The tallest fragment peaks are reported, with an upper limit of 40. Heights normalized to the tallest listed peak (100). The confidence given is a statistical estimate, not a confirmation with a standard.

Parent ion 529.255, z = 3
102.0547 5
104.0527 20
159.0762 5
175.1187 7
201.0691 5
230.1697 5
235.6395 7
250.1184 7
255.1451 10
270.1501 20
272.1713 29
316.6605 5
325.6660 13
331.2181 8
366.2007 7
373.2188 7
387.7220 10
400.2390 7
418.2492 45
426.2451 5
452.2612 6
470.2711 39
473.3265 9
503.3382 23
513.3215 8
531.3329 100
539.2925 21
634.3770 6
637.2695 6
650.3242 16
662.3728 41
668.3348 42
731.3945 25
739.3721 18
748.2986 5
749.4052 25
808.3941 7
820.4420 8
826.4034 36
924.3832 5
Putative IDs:
1. [TMT6plex]-TSLMSAES[Phospho]PTPR - 0.99
Elemental formula: C60[13C]4H110N16[15N]O25PS; Theoretical neutral mass: 1584.7422 Da; Backbone bonds with an ion: 11 of 11; Species: Homo sapiens; Measured neutral mass: 1584.743 Da
Matched peaks: 175.1187 -> y1, 272.1713 -> y2, 373.2188 -> y3, 470.2711 -> y4, 235.6395 -> y4(2+), 637.2695 -> y5, 924.3832 -> y8, 331.2181 -> b1, 418.2492 -> b2, 531.3329 -> b3, 662.3728 -> b4, 749.4052 -> b5, 820.4420 -> b6, 255.1451 -> y2-17, 452.2612 -> y4-18, 539.2925 -> y5-98, 270.1501 -> y5-98(2+), 668.3348 -> y6-98, 748.2986 -> y6-18, 739.3721 -> y7-98, 826.4034 -> y8-98, 400.2390 -> b2-18, 513.3215 -> b3-18, 731.3945 -> b5-18, 503.3382 -> a3, 634.3770 -> a4, 159.0762 -> SA internal, 102.0547 -> immonium E, 104.0527 -> immonium M, 230.1697 -> cleaved tag

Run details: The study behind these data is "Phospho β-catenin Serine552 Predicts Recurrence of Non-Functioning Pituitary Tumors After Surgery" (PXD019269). Sample species: Homo sapiens. Sample conditions: material: pituitary tumour tissue; clinical group: non-functioning pituitary tumour; extract: TiO2 phosphopeptide enrichment; tmt channels: non-invasive/non-recurrent (126), invasive (127, 129), recurrent (130); fraction: bRPLC fraction 3. The enzyme used for digestion was trypsin. Instrument and fragmentation method: LTQ Orbitrap, HCD.